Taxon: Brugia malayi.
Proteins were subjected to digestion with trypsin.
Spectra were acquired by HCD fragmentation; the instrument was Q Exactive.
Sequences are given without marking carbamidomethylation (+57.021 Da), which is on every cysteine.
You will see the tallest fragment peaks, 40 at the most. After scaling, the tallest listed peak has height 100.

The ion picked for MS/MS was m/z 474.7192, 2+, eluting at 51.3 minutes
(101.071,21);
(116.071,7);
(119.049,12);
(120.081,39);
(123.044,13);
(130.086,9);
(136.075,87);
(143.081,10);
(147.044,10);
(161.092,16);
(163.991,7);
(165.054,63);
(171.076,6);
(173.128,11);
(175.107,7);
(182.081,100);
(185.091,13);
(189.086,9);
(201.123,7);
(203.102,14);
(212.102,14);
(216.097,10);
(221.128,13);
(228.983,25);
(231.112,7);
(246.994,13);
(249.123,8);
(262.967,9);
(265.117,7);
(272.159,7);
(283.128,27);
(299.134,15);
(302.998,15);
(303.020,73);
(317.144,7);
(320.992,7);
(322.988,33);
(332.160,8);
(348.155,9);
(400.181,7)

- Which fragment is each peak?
  101.071 = Imm-Q | 120.081 = Imm-F | 136.075 = Imm-Y | 161.092 = a2+ | 171.076 = b2-H2O+ | 175.107 = TT-CO internal | 182.081 = y1+ | 185.091 = TT-H2O internal | 189.086 = b2+ | 203.102 = TT internal | 216.097 = SQ internal | 221.128 = TF-CO internal | 231.112 = TF-H2O internal | 249.123 = TF internal | 265.117 = y2-H2O+ | 283.128 = y2+ | 299.134 = b3-H2O+ | 317.144 = b3+ | 400.181 = b4-H2O+

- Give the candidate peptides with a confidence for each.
  1. TSQTFTTY: very likely